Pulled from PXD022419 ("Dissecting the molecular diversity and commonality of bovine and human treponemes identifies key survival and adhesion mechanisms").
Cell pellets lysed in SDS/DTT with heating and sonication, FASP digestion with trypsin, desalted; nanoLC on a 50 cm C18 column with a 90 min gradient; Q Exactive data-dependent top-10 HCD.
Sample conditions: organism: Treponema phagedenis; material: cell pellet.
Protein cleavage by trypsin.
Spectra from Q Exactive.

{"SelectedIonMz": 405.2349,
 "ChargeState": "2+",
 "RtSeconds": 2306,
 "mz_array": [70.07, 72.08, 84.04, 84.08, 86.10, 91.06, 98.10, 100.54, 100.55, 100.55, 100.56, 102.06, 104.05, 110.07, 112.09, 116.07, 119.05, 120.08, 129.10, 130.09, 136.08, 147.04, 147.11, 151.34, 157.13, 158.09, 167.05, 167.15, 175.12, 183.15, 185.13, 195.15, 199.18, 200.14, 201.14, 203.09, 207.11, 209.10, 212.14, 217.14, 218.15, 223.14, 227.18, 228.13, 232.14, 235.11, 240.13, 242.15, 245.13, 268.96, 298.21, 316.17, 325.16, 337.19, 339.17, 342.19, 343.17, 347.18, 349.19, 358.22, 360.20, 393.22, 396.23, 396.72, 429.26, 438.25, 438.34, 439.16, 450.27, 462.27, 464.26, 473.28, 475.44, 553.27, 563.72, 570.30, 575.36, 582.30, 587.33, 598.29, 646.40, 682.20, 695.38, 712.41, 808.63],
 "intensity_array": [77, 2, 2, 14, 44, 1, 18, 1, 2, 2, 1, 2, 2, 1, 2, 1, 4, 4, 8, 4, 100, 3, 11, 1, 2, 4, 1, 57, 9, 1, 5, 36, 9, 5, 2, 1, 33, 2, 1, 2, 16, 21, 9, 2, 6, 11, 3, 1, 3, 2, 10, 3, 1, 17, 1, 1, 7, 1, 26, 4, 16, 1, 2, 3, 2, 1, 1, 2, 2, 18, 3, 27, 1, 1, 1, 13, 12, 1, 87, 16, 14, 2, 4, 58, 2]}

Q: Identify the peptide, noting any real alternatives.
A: {"YAIIMAK": "99%"}

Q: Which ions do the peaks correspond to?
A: 136.08 immonium Y, 86.10 immonium L/I, 207.11 a2, 349.19 y3, 462.27 y4, 218.15 y2, 646.40 y6, 84.08 immonium K-NH3, 575.36 y5, 147.11 y1, 235.11 b2, 298.21 internal AII, 129.10 y1-H2O, 200.14 y2-H2O, 130.09 y1-NH3, 358.22 internal IIM, 396.72 prec-NH3++, 316.17 internal IMA, 429.26 internal AIIM, 396.23 prec-H2O++, 104.05 immonium M

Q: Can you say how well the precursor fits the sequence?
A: The theoretical m/z is 405.2331, which gives an error of +4.4 ppm.